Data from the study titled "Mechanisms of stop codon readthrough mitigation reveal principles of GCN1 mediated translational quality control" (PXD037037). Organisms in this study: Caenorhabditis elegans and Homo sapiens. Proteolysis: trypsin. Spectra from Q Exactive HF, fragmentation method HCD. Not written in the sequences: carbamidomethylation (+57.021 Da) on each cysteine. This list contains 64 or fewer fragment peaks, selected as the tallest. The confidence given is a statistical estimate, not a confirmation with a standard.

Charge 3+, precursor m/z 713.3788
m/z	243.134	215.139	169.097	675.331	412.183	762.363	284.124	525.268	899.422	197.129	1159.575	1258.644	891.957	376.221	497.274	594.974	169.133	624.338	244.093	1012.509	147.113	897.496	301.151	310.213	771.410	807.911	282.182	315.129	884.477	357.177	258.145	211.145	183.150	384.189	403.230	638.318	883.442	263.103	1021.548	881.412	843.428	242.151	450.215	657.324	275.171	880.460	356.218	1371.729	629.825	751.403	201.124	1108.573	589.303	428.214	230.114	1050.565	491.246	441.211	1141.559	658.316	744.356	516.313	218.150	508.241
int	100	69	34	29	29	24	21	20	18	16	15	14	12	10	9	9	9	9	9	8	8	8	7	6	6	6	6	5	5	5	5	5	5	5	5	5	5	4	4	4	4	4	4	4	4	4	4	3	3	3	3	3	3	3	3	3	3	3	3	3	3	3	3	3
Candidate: LELPADQIVFLHSPSDTQK (prob. 99%)
Elemental formula: C96H152N24O31 | Monoisotopic mass: 2137.1055 Da | Cleavages seen: 15 of 18 | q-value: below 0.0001 | Source protein: Alpha-1,3/1,6-mannosyltransferase ALG2 (algn-2, Q19265) | Residues: 275-293 | Taxon: Caenorhabditis elegans | Neutral mass: 2137.115 Da | Order not fixed by the main ion series: L1-E2, D6-Q7, P14-S15
Assignments: 147.113 = y1 | 169.097 = int PA | 183.150 = int LP-CO | 211.145 = int LP | 215.139 = a2 | 230.114 = int TQ | 242.151 = int QI | 243.134 = b2 | 244.093 = int DQ | 258.145 = y2-NH3 | 275.171 = y2 | 282.182 = int LPA | 284.124 = int PAD | 315.129 = int ADQ | 356.218 = b3 | 357.177 = int DQI | 376.221 = y3 | 412.183 = int PADQ | 428.214 = int ADQI | 441.211 = y8-H2O 2+ | 450.215 = y8 2+ | 491.246 = y4 | 525.268 = int PADQI | 594.974 = y16 3+ | 624.338 = int PADQIV | 629.825 = y11 2+ | 657.324 = y6-H2O | 675.331 = y6 | 744.356 = y7-H2O | 762.363 = y7 | 807.911 = y14 2+ | 843.428 = y15 2+ | 881.412 = y8-H2O | 883.442 = y16-NH3 2+ | 891.957 = y16 2+ | 899.422 = y8 | 1012.509 = y9 | 1141.559 = y10-H2O | 1159.575 = y10 | 1258.644 = y11 | 1371.729 = y12